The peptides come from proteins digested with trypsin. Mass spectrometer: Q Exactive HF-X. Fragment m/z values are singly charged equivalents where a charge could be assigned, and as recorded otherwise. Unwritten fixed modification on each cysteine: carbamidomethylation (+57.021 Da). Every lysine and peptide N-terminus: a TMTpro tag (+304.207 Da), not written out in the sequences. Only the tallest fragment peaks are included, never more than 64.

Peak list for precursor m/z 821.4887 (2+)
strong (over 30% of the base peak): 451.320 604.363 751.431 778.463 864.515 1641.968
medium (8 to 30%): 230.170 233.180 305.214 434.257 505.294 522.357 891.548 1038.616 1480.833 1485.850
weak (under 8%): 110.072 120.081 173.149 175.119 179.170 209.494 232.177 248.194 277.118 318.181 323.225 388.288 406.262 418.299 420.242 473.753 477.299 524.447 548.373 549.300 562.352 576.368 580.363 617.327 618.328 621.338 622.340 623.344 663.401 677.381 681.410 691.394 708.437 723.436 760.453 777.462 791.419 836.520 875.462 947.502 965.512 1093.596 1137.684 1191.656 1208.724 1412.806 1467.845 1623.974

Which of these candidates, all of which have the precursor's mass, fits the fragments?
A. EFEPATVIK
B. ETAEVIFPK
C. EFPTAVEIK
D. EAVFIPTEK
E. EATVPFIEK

D

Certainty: confident
Interpreted peaks:
451.320 y1
580.363 y2
681.410 y3
778.463 y4
891.548 y5
1038.616 y6
1137.684 y7
1208.724 y8
434.257 b1
505.294 b2
604.363 b3
751.431 b4
864.515 b5
1191.656 b8
562.352 y2-H2O
663.401 y3-H2O
760.453 y4-H2O
406.262 a1
477.299 a2
576.368 a3
723.436 a4
836.520 a5
1641.968 p
318.181 internal AVF
120.081 imm. F
305.214 tag ion